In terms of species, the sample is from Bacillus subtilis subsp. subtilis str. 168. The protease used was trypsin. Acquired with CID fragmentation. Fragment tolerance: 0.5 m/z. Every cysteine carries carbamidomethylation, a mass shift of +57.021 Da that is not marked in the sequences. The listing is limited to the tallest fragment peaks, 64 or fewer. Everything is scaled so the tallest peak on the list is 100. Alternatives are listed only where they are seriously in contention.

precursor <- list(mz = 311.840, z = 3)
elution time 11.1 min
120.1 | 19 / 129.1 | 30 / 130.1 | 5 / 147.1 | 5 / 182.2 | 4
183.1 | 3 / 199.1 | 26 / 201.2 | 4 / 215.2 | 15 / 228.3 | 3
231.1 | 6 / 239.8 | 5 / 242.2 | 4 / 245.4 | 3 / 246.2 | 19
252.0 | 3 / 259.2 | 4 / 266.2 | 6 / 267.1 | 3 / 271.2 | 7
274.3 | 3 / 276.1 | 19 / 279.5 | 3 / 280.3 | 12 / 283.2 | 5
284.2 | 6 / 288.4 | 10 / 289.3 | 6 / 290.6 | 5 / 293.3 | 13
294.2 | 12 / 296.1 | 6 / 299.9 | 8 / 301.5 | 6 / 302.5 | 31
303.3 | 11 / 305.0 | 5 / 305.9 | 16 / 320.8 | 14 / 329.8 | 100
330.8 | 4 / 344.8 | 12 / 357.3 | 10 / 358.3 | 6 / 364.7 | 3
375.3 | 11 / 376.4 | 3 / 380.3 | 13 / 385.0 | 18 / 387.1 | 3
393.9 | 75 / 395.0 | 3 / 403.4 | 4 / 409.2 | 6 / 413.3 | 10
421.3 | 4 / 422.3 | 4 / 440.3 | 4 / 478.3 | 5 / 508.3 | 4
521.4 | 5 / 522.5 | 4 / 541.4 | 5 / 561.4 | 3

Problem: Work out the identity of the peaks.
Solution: 147.1 -> y_1, 246.2 -> y_2, 375.3 -> y_3, 561.4 -> y_5, 329.8 -> y_6++, 393.9 -> y_7++, 276.1 -> b_2, 280.3 -> b_5++, 344.8 -> b_6++, 129.1 -> y_1-H2O, 357.3 -> y_3-H2O, 320.8 -> y_6-H2O++, 305.9 -> p-H2O+++, 120.1 -> immonium F, 376.4 -> y_3 isotope

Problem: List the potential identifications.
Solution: FKPGEEVK, high, 99%

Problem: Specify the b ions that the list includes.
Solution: b2, b5 and b6.

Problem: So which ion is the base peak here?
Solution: What appears at m/z 329.8 is y_6++, namely the last 6 residues (PGEEVK), charge 2+.